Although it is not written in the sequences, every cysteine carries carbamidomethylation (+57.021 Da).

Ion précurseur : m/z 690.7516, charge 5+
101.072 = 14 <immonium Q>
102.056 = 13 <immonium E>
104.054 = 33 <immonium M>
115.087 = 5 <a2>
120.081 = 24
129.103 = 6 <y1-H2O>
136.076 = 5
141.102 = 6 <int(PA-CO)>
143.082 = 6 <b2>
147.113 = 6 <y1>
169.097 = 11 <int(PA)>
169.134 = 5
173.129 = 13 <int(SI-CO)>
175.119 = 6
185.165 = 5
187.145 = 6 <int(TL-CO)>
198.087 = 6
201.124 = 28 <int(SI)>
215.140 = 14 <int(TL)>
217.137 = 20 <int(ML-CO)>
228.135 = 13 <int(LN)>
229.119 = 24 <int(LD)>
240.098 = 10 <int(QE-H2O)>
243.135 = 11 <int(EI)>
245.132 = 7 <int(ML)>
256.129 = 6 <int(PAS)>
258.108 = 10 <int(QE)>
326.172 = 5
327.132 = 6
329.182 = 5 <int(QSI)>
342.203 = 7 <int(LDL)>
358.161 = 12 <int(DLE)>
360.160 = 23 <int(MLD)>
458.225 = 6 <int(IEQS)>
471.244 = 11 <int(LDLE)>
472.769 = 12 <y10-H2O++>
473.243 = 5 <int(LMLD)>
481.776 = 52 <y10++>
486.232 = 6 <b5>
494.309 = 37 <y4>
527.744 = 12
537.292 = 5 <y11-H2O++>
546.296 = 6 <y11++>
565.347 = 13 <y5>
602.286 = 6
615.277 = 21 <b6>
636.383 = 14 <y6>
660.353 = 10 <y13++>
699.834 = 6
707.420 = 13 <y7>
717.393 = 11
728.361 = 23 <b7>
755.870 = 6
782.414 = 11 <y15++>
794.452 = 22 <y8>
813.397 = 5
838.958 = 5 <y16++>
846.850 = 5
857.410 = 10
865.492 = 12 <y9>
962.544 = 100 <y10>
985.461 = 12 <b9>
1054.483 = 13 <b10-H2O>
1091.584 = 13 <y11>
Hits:
* AASQQEIEQSIETLNMLMLDLEPASAAAPLHK: high, 99%
Modified residues: none; Elemental formula: C148H245N39O51S2; Monoisotopic mass: 3448.7218 Da; Bonds covered: 17 of 31; From protein: Tensin-1 (TNS1, Q9HBL0); Observed mass: 3448.722 Da

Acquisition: Material from Homo sapiens was analysed. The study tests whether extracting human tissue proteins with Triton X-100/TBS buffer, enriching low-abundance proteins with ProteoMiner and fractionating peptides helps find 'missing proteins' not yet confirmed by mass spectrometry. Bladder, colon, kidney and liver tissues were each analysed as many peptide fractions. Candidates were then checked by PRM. Sample details: material: kidney tissue; method: LC-MS/MS, Q Exactive HF. The proteins had been digested by trypsin. These are HCD spectra.